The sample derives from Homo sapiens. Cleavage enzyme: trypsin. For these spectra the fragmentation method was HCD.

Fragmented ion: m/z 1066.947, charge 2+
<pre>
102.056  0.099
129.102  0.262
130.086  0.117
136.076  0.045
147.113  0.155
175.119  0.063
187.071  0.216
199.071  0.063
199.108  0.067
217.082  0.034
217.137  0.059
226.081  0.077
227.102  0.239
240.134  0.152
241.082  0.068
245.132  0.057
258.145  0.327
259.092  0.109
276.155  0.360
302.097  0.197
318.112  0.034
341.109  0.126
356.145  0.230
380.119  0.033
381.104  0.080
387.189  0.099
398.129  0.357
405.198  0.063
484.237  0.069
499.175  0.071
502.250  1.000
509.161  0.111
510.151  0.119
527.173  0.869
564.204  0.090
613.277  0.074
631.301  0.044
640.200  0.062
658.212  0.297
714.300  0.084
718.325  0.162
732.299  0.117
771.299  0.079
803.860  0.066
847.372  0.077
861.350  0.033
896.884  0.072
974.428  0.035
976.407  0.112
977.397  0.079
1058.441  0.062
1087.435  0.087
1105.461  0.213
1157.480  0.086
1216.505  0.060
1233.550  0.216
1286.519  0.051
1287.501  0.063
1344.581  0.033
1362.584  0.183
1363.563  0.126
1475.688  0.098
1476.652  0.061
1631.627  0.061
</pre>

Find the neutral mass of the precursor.
2131.879 Da, the result of (m/z minus 1.00728) times 2.

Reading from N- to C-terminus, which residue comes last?
K, that is, lysine.

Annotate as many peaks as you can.
147.113 y1 +K | 276.155 y2 +E | 405.198 y3 +E | 502.250 y4 +P | 631.301 y5 +E | 718.325 y6 +S | 847.372 y7 +E | 976.407 y8 +E | 1105.461 y9 +E | 1233.550 y10 +K | 1362.584 y11 +E | 1475.688 y12 +L | 803.860 y13++ +M | 896.884 y15++ +GE | 226.081 b2 +[-17.0265]-QN | 341.109 b3 +D | 398.129 b4 +G | 527.173 b5 +E | 658.212 b6 +M | 771.299 b7 +L | 1157.480 b10 +EKE | 1286.519 b11 +E | 1631.627 b14 +ESE | 129.102 y1-H2O | 130.086 y1-NH3 | 258.145 y2-H2O | 387.189 y3-H2O | 484.237 y4-H2O | 613.277 y5-H2O | 1087.435 y9-H2O | 1216.505 y10-NH3 | 1344.581 y11-H2O | 380.119 b4-H2O | 381.104 b4-NH3 | 509.161 b5-H2O | 510.151 b5-NH3 | 640.200 b6-H2O | 499.175 a5 | 1058.441 precursor-NH3++ | 187.071 internal GE | 199.071 internal ES-H2O | 199.108 internal EP-CO | 217.082 internal ES | 217.137 internal ML-CO | 227.102 internal EP | 241.082 internal EE-H2O | 245.132 internal ML | 259.092 internal EE | 302.097 internal DGE | 318.112 internal GEM | 356.145 internal EPE | 102.056 imm(E)

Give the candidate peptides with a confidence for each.
  [-17.0265]-QNDGEMLEKEEESEPEEK (very strong, 99%)

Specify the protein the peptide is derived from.
Calmegin (CLGN, O14967), residues 542 to 559.